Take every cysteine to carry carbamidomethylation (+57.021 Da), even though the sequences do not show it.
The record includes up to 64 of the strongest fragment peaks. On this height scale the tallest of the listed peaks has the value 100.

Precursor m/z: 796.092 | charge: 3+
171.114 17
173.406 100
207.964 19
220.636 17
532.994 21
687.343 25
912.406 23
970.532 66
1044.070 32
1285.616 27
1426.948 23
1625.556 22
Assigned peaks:
ion	m/z
y5	687.343
y17++	970.532
y18++ +F	1044.070
b2 +GL	171.114
Suggested sequence: GLEFPIVFVVGLEEGIFPHMR, 90%
Elemental formula: C114H172N26O28S
Bond coverage: 4 of 20
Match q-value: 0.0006
Taxon: Ferrimicrobium acidiphilum
Precursor neutral mass: 2385.254 Da

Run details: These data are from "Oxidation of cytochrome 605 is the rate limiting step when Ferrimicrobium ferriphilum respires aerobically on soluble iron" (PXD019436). This sample is of Ferrimicrobium acidiphilum DSM 19497 origin. Conditions of this sample: strain: DSM 19497; material: cells. Proteins were cut into peptides with trypsin. Spectra were recorded on Orbitrap Fusion using HCD fragmentation.